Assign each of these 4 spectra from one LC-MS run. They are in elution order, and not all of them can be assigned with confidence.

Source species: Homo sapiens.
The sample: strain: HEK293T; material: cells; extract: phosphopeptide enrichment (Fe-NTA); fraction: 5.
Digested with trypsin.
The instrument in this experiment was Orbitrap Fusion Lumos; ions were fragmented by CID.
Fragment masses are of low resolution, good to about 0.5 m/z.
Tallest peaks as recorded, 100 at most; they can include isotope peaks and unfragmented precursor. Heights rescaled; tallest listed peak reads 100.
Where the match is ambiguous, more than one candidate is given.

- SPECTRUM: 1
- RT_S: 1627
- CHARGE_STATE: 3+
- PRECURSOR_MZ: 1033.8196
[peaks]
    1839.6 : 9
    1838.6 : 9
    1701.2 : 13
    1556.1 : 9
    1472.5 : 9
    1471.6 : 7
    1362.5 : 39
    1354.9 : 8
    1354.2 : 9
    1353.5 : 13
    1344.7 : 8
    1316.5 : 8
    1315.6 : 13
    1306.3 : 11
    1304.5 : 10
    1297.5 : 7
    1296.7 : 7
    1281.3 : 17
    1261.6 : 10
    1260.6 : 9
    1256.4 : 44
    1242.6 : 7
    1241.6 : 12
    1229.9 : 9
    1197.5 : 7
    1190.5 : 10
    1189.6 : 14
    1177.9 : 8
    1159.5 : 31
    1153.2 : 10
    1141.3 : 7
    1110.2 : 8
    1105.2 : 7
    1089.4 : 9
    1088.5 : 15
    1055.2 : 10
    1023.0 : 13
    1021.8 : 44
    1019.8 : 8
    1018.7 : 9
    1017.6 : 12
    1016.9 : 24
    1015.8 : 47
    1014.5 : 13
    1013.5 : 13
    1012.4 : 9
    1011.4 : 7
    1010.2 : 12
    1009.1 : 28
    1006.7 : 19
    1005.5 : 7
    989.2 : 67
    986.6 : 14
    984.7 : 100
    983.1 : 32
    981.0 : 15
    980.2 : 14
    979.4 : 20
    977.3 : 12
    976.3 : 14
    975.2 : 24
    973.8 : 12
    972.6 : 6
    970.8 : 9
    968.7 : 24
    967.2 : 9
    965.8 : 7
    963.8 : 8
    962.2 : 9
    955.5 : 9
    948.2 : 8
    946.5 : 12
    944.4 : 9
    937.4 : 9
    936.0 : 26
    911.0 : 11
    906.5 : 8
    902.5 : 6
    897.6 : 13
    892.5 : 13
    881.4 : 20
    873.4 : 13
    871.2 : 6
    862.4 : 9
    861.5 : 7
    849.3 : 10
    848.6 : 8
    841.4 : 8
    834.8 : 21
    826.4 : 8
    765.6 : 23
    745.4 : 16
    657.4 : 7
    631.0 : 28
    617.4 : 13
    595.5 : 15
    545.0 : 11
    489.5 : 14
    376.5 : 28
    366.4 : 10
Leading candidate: (tmt)-M(ox)AEESSSSSSSSS(ph)PTAATSQQQQLK(tmt) isolated at M+1 [75%] / (tmt)-M(ox)AEESSSSSSSS(ph)SPTAATSQQQQLK(tmt) isolated at M+1 [10%]
What each peak is under the best match:
| m/z | ion |
|---|---|
| 1256.4 | b23-H3PO4++ |
| 1362.5 | b24++ |
| 376.5 | y1 |
| 631.0 | y9++ |
| 936.0 | y15++ |
| 765.6 | y12++ |
| 979.4 | y16++ |
| 745.4 | y4 |
| 1088.5 | y7 |
| 595.5 | y8++ |
| 489.5 | y2 |
| 1189.6 | y8 |
| 873.4 | y5 |
| 617.4 | y3 |
| 1315.6 | b11 |
| 892.5 | y14++ |
| 1017.6 | y18-H3PO4++ |
| 1241.6 | b22++ |
| 946.5 | b17-H2O++ |
| 911.0 | b16-H2O++ |
| 545.0 | y7++ |
| 1190.5 | y8 isotope |
| 849.3 | y13++ |
| 1261.6 | y22++ |
| 1839.6 | b16 isotope |
| 967.2 | b7 |
| 1838.6 | b16 |
| 1089.4 | y7 isotope |
| 1260.6 | y9 |
| 955.5 | b17++ |
| 862.4 | b6-H2O |
| 1177.9 | b21++ |
| 906.5 | b17-H3PO4++ |
| 1110.2 | y19++ |
| 1316.5 | b11 isotope |
| 1471.6 | b13-H3PO4 |
| 1297.5 | b11-H2O |
| 1197.5 | y21++ |
| 1296.7 | b23-H2O++ |
| 1141.3 | b9 |
| 871.2 | b16-H3PO4++ |

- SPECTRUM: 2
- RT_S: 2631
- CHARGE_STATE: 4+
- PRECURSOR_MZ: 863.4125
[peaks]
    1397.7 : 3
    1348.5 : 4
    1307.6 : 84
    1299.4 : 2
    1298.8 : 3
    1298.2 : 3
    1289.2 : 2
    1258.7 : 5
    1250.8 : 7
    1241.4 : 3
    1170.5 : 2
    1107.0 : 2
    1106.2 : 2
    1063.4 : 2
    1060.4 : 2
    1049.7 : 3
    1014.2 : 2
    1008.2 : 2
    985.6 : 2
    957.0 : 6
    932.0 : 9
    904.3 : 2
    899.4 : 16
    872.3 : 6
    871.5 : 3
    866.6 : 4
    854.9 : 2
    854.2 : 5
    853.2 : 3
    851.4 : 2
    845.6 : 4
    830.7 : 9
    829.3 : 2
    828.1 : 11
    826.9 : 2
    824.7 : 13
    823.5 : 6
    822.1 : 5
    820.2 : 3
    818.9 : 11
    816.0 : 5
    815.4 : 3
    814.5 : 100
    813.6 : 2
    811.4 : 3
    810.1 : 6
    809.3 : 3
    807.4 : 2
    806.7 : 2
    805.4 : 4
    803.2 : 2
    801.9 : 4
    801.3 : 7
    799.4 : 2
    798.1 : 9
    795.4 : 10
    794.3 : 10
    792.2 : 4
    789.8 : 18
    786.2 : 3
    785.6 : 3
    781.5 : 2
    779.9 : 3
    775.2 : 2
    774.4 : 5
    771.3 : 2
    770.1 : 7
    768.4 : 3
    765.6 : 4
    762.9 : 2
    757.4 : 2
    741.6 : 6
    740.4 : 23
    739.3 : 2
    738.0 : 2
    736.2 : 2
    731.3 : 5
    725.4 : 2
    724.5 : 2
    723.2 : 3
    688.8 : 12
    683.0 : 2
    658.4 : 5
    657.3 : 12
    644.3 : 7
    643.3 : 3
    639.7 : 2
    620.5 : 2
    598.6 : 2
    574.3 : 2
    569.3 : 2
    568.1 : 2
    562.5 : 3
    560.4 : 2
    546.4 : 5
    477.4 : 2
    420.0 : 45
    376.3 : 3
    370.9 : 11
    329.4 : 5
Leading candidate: (tmt)-K(tmt)TGS(ph)PGGPGVSGGS(ph)PAGGAGGGSSGLPPS(ph)TK(tmt) [25%] / (tmt)-K(tmt)TGS(ph)PGGPGVS(ph)GGSPAGGAGGGSSGLPPS(ph)TK(tmt) [20%] / (tmt)-K(tmt)T(ph)GSPGGPGVSGGS(ph)PAGGAGGGSSGLPPS(ph)TK(tmt) [15%] / (tmt)-K(tmt)T(ph)GSPGGPGVS(ph)GGSPAGGAGGGSSGLPPS(ph)TK(tmt) [10%]
What each peak is under the best match:
| m/z | ion |
|---|---|
| 814.5 | b4-H3PO4 |
| 1307.6 | b26++ |
| 420.0 | y5++ |
| 740.4 | b13-H3PO4++ or y5-H3PO4 |
| 789.8 | b13++ |
| 688.8 | b2 |
| 370.9 | y5-H3PO4++ |
| 770.1 | y15++ |
| 1250.8 | b25++ |
| 644.3 | y3 |
| 854.2 | y17++ |
| 546.4 | y3-H3PO4 |
| 376.3 | y1 |
| 815.4 | b4-H3PO4 isotope |
| 477.4 | y2 |

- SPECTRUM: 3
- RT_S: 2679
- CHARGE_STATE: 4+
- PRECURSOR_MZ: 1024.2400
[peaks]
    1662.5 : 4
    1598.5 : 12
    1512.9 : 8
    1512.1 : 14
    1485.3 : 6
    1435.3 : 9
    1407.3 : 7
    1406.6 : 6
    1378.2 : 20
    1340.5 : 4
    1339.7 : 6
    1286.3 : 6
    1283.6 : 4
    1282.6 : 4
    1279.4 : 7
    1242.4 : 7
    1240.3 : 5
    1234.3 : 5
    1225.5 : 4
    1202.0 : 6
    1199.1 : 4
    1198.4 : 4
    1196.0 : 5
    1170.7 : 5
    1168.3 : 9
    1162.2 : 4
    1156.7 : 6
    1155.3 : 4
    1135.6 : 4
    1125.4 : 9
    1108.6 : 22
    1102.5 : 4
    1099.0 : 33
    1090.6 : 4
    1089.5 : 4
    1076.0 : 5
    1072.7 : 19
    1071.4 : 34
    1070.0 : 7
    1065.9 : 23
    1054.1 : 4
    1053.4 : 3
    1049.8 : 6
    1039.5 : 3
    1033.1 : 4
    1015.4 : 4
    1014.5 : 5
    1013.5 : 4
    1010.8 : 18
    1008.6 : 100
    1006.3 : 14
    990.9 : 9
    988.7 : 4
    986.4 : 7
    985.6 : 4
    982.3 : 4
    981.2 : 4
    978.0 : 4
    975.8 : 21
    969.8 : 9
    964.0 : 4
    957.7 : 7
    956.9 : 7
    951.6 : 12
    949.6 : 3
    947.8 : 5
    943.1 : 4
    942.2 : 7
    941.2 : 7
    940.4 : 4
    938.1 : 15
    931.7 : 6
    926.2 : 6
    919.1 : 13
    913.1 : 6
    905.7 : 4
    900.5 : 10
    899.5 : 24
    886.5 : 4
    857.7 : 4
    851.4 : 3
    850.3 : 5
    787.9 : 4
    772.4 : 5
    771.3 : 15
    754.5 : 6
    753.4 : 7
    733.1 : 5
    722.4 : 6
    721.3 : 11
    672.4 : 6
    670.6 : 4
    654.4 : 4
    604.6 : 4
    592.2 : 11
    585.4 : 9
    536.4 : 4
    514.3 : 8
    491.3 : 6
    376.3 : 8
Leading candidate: (tmt)-NAVASVQN(deam)GPGGGPSSSSIGSASK(tmt)S(ph)DESSTEETDK(tmt) isolated at M+1 [85%]
PTMs: a TMT 6/10/11-plex tag on the N-terminus, deamidation on N8, a TMT 6/10/11-plex tag on K24, phosphorylation on S25 and a TMT 6/10/11-plex tag on K35
Chemical formula: C155[13C]12H274N42[15N]3O71P
Residues whose order the peaks leave open: N1-V3, P14-I19, G20-A22, S23-E27
What each peak is:
| m/z | ion |
|---|---|
| 1008.6 | y26+++ |
| 1071.4 | b9 |
| 1099.0 | y16++ |
| 899.5 | b7 |
| 975.8 | y25+++ |
| 938.1 | y23+++ |
| 771.3 | b6 |
| 1512.1 | y26++ |
| 951.6 | y6 |
| 592.2 | y3 |
| 721.3 | y4 |
| 900.5 | b7 isotope |
| 585.4 | b4 |
| 1125.4 | y8 |
| 1168.3 | b10 |
| 990.9 | y13++ |
| 376.3 | y1 |
| 514.3 | b3 |
| 672.4 | b5 |
| 491.3 | y2 |
| 722.4 | y4 isotope |
| 1339.7 | b13 |
| 850.3 | y5 |
| 1014.5 | b8 |
| 772.4 | b6 isotope |
| 1282.6 | b12 |
| 1340.5 | b13 isotope |
| 1225.5 | b11 |

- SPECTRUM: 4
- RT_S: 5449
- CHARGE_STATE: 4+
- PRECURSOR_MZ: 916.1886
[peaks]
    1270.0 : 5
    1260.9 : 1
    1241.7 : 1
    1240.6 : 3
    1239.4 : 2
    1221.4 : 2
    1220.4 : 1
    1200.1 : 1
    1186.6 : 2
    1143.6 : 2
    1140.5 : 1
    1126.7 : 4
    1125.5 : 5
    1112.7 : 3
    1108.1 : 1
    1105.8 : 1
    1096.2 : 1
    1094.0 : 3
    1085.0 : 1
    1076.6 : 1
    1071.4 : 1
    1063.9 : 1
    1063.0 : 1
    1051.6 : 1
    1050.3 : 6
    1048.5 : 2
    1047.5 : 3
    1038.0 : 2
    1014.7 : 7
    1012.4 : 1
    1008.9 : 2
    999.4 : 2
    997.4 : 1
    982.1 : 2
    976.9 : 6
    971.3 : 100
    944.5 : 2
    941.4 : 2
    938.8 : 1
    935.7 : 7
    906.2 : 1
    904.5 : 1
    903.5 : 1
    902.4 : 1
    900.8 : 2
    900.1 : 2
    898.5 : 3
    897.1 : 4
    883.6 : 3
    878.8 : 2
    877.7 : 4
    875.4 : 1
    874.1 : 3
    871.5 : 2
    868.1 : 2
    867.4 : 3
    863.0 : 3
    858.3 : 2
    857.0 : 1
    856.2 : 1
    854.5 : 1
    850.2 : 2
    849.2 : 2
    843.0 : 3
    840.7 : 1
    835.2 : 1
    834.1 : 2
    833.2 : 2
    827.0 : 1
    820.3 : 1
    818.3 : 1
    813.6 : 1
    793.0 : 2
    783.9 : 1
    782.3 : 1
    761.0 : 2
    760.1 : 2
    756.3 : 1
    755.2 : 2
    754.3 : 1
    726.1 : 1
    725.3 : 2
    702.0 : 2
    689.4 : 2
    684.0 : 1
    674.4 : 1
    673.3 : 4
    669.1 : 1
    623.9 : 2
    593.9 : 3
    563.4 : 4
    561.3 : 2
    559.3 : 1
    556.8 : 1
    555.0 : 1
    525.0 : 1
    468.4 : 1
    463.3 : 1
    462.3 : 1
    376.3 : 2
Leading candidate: (tmt)-FYSQQNQPNLDTQSGPESLLNSQS(ph)PESK(tmt) [55%] / (tmt)-FYSQQNQPNLDTQSGPESLLNS(ph)QSPESK(tmt) [15%] / (tmt)-FYSQQNQPNLDTQSGPES(ph)LLNSQSPESK(tmt) [10%] / (tmt)-FYSQQNQPNLDTQS(ph)GPESLLNSQSPESK(tmt) [5%]
What each peak is under the best match:
| m/z | ion |
|---|---|
| 1125.5 | b7 |
| 1126.7 | b7 isotope |
| 863.0 | y13++ |
| 883.6 | b5 |